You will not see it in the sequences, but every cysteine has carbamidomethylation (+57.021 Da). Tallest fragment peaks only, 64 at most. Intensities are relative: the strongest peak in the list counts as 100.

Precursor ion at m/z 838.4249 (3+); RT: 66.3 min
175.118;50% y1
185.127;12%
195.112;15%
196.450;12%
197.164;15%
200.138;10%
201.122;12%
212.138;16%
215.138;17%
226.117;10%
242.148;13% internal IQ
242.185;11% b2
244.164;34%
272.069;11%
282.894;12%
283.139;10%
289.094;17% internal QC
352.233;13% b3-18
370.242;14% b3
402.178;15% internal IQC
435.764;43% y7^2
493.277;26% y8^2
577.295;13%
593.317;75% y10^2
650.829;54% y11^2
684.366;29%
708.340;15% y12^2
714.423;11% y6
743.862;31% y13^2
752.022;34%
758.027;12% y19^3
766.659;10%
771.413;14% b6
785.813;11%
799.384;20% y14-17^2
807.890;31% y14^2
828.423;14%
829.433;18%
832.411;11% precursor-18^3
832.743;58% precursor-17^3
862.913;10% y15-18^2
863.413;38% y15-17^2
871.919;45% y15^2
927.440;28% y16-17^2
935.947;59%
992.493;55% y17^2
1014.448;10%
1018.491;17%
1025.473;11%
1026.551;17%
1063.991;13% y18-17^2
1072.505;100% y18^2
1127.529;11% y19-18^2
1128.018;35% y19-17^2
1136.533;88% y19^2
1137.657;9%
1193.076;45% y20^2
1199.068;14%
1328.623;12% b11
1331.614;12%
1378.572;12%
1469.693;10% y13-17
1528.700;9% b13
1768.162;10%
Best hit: KIQCLQQQADDAEDRAQVLQR (confidence 99%)
Chemical formula: C102H173N35O37S | Bond coverage: 14 of 20 | Source protein: Tropomyosin 4a (TPM4, A0A671VHR7) | Position in protein: 14-34

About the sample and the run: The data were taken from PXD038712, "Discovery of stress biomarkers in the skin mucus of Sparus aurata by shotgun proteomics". Organism: Sparus aurata. Experimental condition: material: skin mucus; treatment: hypoxia. The proteins underwent trypsin digestion. For these measurements the instrument was Q Exactive.